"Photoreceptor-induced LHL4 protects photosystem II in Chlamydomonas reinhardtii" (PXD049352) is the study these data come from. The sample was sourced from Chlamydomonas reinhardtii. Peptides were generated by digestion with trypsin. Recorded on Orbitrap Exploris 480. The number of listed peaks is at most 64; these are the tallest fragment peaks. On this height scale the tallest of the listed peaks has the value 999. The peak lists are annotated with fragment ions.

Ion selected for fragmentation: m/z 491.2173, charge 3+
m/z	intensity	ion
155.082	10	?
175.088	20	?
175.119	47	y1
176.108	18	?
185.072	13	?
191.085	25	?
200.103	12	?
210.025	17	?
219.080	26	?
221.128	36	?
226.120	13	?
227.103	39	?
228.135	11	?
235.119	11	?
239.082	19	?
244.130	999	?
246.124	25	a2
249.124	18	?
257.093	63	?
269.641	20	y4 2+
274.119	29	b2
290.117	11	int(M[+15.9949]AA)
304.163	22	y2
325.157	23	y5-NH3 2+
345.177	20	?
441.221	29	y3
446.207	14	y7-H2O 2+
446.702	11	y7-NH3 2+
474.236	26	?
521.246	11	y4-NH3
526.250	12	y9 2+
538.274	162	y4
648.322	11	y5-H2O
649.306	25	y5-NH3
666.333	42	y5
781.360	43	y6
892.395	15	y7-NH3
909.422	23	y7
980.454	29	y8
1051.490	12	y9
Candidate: AW[+15.9949]M[+15.9949]AAQDQPHER, 75%